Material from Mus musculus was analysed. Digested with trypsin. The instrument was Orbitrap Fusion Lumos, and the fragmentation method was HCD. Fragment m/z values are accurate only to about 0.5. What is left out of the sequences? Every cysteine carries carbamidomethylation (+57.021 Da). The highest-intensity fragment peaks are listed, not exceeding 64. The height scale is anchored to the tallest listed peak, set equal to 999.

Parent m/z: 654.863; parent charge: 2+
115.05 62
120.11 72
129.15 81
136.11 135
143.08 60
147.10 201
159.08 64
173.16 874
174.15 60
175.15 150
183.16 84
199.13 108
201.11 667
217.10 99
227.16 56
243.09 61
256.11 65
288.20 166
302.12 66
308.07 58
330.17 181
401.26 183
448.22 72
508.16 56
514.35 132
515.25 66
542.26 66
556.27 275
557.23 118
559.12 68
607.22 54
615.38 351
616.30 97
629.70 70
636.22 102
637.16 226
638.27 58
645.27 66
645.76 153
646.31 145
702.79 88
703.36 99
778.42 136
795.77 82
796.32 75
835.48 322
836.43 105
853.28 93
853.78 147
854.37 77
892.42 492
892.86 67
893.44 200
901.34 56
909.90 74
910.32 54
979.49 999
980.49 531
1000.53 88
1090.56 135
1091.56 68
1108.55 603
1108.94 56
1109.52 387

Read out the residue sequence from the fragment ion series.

The neutral mass calculated from the precursor m/z 654.863 and charge 2+ is 1307.711 Da.

y series, reading in from the C-terminus, initial value water plus a proton (19.018):
y1 175.15: +156.13 = R
y2 288.20: +113.05 = L/I
y3 401.26: +113.06 = L/I
y4 514.35: +113.09 = L/I
y5 615.38: +101.03 = T
y6 778.42: +163.04 = Y
y7 835.48: +57.06 = G
y8 892.42: +56.94 = G
y9 979.49: +87.07 = S
y10 1108.55: +129.06 = E
The whole peptide (MH+) lies 200.17 above the last y ion, matching a gap (could be A + E, or L/I + S, or T + V, in either order)

b ions in order from the N-terminus, measured from a proton (1.007):
b2 201.11: +200.10 = a gap (could be A + E, or L/I + S, or T + V, in either order)
b3 330.17: +129.06 = E

Putting the steps together: [gap 200.10]ESGGYTLLLR. This is not a full sequence. Mass does not tell L from I, so L stands for either.

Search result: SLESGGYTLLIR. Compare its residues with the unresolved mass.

200.10: SL, 200.116 by calculation
Total: 1307.709 Da calculated, 1307.711 Da from the precursor.

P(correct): 99%
Ions assigned:
imm Y 136.11
a2 173.16
y1 175.15
b2-18 183.16
b2 201.11
y2 288.20
a3 302.12
b3 330.17
y3 401.26
y4 514.35
y5 615.38
y5 M+1 616.30
precursor-18^2 645.76
y6 778.42
y7 835.48
y7 M+1 836.43
y8 892.42
y9 979.49
y9 M+1 980.49
y10-18 1090.56
y10 1108.55